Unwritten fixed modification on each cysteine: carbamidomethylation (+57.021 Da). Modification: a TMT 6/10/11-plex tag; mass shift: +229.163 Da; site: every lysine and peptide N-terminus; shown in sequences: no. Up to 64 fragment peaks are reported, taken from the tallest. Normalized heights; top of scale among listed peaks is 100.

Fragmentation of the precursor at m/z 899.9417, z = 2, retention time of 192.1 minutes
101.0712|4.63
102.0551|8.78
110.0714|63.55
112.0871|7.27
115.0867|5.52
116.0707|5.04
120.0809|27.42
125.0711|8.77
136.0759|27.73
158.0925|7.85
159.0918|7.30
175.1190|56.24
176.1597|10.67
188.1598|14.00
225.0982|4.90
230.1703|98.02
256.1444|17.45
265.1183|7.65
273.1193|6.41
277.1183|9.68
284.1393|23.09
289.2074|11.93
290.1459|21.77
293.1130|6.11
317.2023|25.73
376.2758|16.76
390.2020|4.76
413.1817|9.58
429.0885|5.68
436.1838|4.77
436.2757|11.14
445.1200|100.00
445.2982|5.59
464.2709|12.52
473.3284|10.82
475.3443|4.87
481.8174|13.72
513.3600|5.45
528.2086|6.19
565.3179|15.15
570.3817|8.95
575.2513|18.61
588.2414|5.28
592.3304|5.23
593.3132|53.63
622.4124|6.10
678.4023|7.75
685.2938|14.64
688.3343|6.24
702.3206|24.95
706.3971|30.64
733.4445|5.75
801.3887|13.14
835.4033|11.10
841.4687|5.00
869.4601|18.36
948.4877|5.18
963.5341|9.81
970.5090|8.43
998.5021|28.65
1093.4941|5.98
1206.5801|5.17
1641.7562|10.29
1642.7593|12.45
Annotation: 102.0551 (immonium E) | 112.0871 (immonium R-NH3) | 120.0809 (immonium F) | 136.0759 (immonium Y) | 158.0925 (y1-NH3+) | 159.0918 (immonium W) | 175.1190 (y1+) | 230.1703 (cleaved tag) | 256.1444 (int. PW-CO) | 265.1183 (int. YE-CO) | 273.1193 (y2-NH3+) | 277.1183 (int. FE) | 284.1393 (int. PW) | 289.2074 (a1+) | 290.1459 (y2+) | 293.1130 (int. YE) | 317.2023 (b1+) | 390.2020 (int. FEI) | 413.1817 (int. PWE) | 436.2757 (a2+) | 464.2709 (b2+) | 528.2086 (int. PWED) | 565.3179 (a3+) | 588.2414 (y4-NH3+) | 593.3132 (b3+) | 678.4023 (a4+) | 685.2938 (y5-NH3+) | 702.3206 (y5+) | 706.3971 (b4+) | 801.3887 (y6+) | 841.4687 (a5+) | 869.4601 (b5+) | 970.5090 (a6+) | 998.5021 (b6+) | 1093.4941 (y8+) | 1206.5801 (y9+)
Sequences that fit:
#1 SFEIYEVPWEDR [probable, 90%]
Mods: only the fixed ones
Molecular formula: C81[13C]4H120N17[15N]O25
Calculated monoisotopic mass: 1797.8777 Da
Precursor error: -4.9 ppm
Backbone bonds with an ion: 9 of 11
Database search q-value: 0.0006
Organism: Homo sapiens
Neutral mass: 1797.869 Da
Peptide ends: one end was not made by the enzyme
Order not fixed by the main ion series: P8-E10

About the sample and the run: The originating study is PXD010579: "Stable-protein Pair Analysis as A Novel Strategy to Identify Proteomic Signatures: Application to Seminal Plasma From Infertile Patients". The sample derives from Homo sapiens. Conditions of this sample: material: seminal plasma. Enzymatic digestion was performed using trypsin. Spectra were recorded on LTQ Orbitrap Velos using HCD fragmentation.